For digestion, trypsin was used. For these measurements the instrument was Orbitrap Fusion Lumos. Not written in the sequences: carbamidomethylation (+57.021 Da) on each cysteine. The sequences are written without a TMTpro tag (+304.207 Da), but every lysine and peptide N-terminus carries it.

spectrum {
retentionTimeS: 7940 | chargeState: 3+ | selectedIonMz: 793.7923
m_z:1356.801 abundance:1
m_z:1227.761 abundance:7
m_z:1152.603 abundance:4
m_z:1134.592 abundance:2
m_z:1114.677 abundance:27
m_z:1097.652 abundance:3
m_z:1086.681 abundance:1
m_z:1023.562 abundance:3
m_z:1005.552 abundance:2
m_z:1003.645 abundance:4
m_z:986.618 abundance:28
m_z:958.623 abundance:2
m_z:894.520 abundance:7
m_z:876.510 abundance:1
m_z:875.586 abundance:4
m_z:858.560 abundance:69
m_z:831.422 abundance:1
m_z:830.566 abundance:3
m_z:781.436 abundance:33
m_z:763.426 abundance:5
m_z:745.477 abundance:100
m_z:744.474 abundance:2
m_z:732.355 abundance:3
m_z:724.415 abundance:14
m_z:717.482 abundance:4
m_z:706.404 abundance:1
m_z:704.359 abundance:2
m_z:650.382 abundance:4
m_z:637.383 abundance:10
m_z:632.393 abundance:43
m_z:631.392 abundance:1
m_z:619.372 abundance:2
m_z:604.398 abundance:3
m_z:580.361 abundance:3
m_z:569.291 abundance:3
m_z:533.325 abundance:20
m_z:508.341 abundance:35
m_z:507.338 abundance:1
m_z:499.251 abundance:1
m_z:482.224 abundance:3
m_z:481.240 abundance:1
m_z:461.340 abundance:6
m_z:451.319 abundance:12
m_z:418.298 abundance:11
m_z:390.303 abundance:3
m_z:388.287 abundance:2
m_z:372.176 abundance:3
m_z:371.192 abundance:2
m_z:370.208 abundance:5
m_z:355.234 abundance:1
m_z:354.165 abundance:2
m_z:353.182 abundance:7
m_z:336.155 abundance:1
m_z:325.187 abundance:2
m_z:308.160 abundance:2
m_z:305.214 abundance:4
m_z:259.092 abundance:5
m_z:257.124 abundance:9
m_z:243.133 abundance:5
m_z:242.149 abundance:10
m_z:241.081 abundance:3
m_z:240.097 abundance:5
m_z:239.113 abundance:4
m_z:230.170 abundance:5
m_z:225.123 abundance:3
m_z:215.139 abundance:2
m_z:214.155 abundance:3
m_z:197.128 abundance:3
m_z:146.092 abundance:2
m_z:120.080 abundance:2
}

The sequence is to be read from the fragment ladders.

Precursor m/z 793.7923 at 3+ works out to 2378.355 Da neutral mass.

y series, read from the C-terminus, starting from water plus a proton (19.018):
y1 451.319: +432.301 = K(+304.21)
y2 508.341: +57.022 = G
y3 637.383: +129.042 = E
y4 724.415: +87.032 = S
y5 781.436: +57.021 = G
y6 894.520: +113.084 = L/I
y7 1023.562: +129.042 = E
y8 1152.603: +129.041 = E
From the last y ion up to MH+: 1226.76 = an open gap

Starting from a proton (1.007), the b series reads from the N-terminus:
b1 418.298: +417.291 = L/I with the terminal +304.21
b2 533.325: +115.027 = D
b3 632.393: +99.068 = V
b4 745.477: +113.084 = L/I
b5 858.560: +113.083 = L/I
b6 986.618: +128.058 = Q
b7 1114.677: +128.059 = Q
b8 1227.761: +113.084 = L/I
b9 1356.801: +129.040 = E

We match the spectrum to IDVLLQQIEELGSEGK, calculated mass 2378.355 Da. The steps do not tell L from I, so the letters chosen there are not shown by the ladders.

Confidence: 99%
Fragment annotation: int. LQ-CO (214.16); int. IE-CO (215.14); int. IE-H2O (225.12); int. EE-H2O (241.08); int. LQ (242.15); int. IE (243.13); int. QQ (257.12); int. EE (259.09); intact tag (305.21); int. QIE-H2O (353.18); int. IEE-H2O (354.17); int. LLQ (355.23); int. LQQ (370.21); int. QIE (371.19); int. IEE (372.18); a1 (390.30); b1 (418.30); y1 (451.32); int. QQIE (499.25); y2 (508.34); b2 (533.33); a3 (604.40); y3-H2O (619.37); b3 (632.39); y3 (637.38); y4-H2O (706.40); a4 (717.48); y4 (724.42); b4 (745.48); y5-H2O (763.43); y5 (781.44); a5 (830.57); b5 (858.56); y6-H2O (876.51); y6 (894.52); a6 (958.62); b6 (986.62); y7-H2O (1005.55); y7 (1023.56); a7 (1086.68); b7-NH3 (1097.65); b7 (1114.68); y8-H2O (1134.59); y8 (1152.60); b8 (1227.76); b9 (1356.80)